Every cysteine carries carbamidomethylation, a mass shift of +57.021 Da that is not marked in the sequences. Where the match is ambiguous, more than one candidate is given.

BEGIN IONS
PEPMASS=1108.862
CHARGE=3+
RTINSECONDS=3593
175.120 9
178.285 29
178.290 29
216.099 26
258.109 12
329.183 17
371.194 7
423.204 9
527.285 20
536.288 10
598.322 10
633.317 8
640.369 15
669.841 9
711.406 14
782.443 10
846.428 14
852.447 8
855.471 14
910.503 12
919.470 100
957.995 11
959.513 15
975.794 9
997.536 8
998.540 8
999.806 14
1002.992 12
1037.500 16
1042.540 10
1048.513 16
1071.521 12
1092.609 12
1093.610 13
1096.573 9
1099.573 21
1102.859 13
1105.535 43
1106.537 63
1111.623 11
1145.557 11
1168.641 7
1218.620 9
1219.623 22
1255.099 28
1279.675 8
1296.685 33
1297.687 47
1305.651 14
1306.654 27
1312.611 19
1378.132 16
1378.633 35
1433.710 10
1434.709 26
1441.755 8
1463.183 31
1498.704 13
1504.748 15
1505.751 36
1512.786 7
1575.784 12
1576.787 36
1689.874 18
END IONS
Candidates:
1) TNLAGLMDGYFHHEASIEGGQHLNVNVMNR - 90%
Modified residues: none
Elemental formula: C142H218N44O45S2
Theoretical neutral mass: 3323.5564 Da
Measured neutral mass: 3323.564 Da
Order not shown by the fragments: T1-N2, G5-L6, G9-F11, H13-E18, G19-Q21, N24-V25, N26-N29
Interpreted peaks: 175.120 y1; 216.099 b2; 329.183 b3; 633.317 y5; 669.841 y12²⁺; 846.428 y7; 959.513 y8; 1002.992 y18²⁺; 1071.521 y19²⁺; 1096.573 y9; 1102.859 p-H2O³⁺; 1255.099 y22²⁺; 1312.611 y23²⁺; 1378.132 y24²⁺; 1378.633 y24²⁺ isotope; 1463.183 y26²⁺; 1498.704 y27²⁺

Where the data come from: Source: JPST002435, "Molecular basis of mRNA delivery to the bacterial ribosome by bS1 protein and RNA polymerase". Species: Escherichia coli. Conditions of this sample: fraction: peptide SEC fraction 7. Digestion was done with trypsin. Fragment spectra were generated by HCD and measured on Orbitrap Fusion Lumos.